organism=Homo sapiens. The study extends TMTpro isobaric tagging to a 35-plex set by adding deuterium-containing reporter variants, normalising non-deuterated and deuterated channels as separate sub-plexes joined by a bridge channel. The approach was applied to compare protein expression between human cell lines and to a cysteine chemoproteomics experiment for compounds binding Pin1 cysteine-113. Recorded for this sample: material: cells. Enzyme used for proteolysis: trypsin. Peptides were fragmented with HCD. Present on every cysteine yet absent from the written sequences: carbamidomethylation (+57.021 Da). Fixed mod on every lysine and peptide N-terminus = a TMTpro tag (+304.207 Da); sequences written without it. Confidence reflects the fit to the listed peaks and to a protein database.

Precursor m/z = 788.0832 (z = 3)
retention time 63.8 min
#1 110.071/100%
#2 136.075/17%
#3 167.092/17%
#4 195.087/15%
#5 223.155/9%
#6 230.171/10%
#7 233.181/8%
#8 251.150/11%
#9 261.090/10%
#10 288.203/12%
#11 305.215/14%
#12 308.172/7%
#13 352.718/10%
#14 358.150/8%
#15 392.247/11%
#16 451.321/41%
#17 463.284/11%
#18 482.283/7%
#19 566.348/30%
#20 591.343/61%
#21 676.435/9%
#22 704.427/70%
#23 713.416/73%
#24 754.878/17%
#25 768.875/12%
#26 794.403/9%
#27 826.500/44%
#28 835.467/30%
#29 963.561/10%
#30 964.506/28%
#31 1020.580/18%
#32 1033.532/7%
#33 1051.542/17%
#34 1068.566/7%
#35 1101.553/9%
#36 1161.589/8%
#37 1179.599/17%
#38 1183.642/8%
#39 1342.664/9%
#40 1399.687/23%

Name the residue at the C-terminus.
That is lysine (K).

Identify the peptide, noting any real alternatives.
SAQIMESQYGHLFDK (almost certain)

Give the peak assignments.
* 110.071 = imm. H
* 136.075 = imm. Y
* 167.092 = int(GH-CO)
* 195.087 = int(GH)
* 223.155 = int(HL-CO)
* 251.150 = int(HL)
* 261.090 = int(ME)
* 305.215 = tag ion
* 308.172 = int(GHL)
* 358.150 = int(YGH)
* 392.247 = b1
* 451.321 = y1
* 463.284 = b2
* 482.283 = y5++
* 566.348 = y2
* 591.343 = b3
* 676.435 = a4
* 704.427 = b4
* 713.416 = y3
* 768.875 = b11++
* 826.500 = y4
* 835.467 = b5
* 963.561 = y5
* 964.506 = b6
* 1020.580 = y6
* 1033.532 = b7-H2O
* 1051.542 = b7
* 1161.589 = b8-H2O
* 1179.599 = b8
* 1183.642 = y7
* 1342.664 = b9
* 1399.687 = b10

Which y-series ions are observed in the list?
y1, y2, y3, y4, y5, y6 and y7.